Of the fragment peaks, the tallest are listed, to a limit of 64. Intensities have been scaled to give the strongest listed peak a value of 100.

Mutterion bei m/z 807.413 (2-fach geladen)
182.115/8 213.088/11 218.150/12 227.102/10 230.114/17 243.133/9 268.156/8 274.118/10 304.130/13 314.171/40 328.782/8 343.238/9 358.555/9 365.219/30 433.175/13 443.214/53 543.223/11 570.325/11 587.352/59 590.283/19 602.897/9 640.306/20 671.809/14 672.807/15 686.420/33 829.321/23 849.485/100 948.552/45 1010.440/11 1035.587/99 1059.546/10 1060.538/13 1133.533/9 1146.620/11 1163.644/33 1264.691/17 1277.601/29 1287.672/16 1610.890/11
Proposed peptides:
  EGYTQSVYVPLTTR (confidence 0.99)
Mods: none; Molecular formula: C72H112N18O24; Bonds covered: 7 of 13; Stretches of unproven order: E1-Y3, P10-R14
Fragment ions: 587.352 y_5 | 686.420 y_6 | 849.485 y_7 | 948.552 y_8 | 1035.587 y_9 | 1163.644 y_10 | 1264.691 y_11 | 570.325 y_5-17 | 1146.620 y_10-17 | 433.175 b_4-18 | 1010.440 b_9-17 | 230.114 internal TQ

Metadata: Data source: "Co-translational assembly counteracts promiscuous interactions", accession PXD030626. The sample comes from Saccharomyces cerevisiae. The sample: material: affinity pull-down eluate. The sample was digested using trypsin. The mass spectrometer was Orbitrap Fusion Lumos. The peak lists were processed by MaxQuant, which moves fragments of known charge to their 1+ m/z.